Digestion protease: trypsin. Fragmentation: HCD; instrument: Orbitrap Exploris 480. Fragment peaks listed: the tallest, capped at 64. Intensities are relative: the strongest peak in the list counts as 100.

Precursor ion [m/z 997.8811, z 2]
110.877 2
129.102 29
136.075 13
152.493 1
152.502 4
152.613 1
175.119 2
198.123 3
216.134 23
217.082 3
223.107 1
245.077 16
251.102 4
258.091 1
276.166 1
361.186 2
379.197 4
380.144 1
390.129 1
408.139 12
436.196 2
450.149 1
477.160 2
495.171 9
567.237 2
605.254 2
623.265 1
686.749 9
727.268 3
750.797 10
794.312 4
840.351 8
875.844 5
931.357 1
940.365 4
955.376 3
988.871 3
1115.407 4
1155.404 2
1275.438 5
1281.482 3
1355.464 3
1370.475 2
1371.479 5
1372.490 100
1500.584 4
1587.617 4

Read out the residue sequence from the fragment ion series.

The uncharged mass of the precursor at m/z 997.8811 (2+) is 1993.748 Da.

y ladder from the C-terminus, baseline water + proton = 19.018:
y1 175.119: +156.101 = R
y2 276.166: +101.047 = T
y3 436.196: +160.030 = C(+57.02)
y4 567.237: +131.041 = M
y5 727.268: +160.031 = C(+57.02)
y6 840.351: +113.083 = L/I
y7 955.376: +115.025 = D
y8 1115.407: +160.031 = C(+57.02)
y9 1275.438: +160.031 = C(+57.02)
y10 1372.490: +97.052 = P
y11 1500.584: +128.094 = K
y12 1587.617: +87.033 = S
Last y ion to whole peptide (MH+): 407.14 = a gap, left open

Beginning at a proton (1.007), read the b ions from the N-terminus:
b2 245.077: +244.070 = a gap that may be D + E, or M(+15.99) + P (this step gives no order)
b3 408.139: +163.062 = Y
b4 495.171: +87.032 = S
b5 623.265: +128.094 = K
b(n) 1155.404: +532.139 = a gap, left open

Partial sequence: [244.070 Da]YSKPC(cam)C(cam)DLC(cam)MC(cam)TR. Any L could be I.

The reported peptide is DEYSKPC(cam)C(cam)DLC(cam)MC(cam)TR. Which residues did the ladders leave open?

Gap 244.070 -> DE (244.070)
The peptide's calculated mass is 1993.746 Da.

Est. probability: 99%
Peak labels:
m/z 175.119: y1
m/z 276.166: y2
m/z 436.196: y3
m/z 567.237: y4
m/z 727.268: y5
m/z 840.351: y6
m/z 955.376: y7
m/z 1115.407: y8
m/z 1275.438: y9
m/z 1372.490: y10
m/z 686.749: y10++
m/z 1500.584: y11
m/z 750.797: y11++
m/z 1587.617: y12
m/z 794.312: y12++
m/z 875.844: y13++
m/z 940.365: y14++
m/z 245.077: b2
m/z 408.139: b3
m/z 495.171: b4
m/z 623.265: b5
m/z 1155.404: b9
m/z 1355.464: y10-NH3
m/z 931.357: y14-H2O++
m/z 390.129: b3-H2O
m/z 477.160: b4-H2O
m/z 605.254: b5-H2O
m/z 217.082: a2
m/z 380.144: a3
m/z 988.871: p-H2O++
m/z 198.123: internal-SK-H2O
m/z 216.134: internal-SK
m/z 223.107: internal-YS-CO
m/z 251.102: internal-YS
m/z 258.091: internal-PC(cam)
m/z 361.186: internal-YSK-H2O
m/z 379.197: internal-YSK
m/z 136.075: immonium Y